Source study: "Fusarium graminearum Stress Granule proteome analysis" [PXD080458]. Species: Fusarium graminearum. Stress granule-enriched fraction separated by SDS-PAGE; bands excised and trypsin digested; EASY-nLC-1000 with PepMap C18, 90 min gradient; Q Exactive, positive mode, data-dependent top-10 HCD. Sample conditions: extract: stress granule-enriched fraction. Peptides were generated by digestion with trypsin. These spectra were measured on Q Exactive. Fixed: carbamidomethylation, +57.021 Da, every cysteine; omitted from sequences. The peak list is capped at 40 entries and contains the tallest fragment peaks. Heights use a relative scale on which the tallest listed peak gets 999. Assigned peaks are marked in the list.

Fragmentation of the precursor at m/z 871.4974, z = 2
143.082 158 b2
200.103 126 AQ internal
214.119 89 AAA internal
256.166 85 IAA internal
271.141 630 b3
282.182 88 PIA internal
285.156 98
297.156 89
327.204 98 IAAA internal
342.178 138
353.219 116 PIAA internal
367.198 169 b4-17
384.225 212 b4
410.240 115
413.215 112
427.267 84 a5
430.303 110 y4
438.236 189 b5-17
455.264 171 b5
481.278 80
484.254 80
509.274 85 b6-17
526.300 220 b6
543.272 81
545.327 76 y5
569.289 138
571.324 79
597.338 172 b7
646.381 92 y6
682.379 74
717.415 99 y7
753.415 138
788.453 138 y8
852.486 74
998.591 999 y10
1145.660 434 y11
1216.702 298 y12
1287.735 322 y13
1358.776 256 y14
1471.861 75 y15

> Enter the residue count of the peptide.
Residue count: 18.

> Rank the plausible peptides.
AAQIAAAFPIAATDLAVK (very high, 99%)

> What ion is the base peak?
The peak at m/z 998.591 is y10: the last 10 residues (PIAATDLAVK), charge 1+.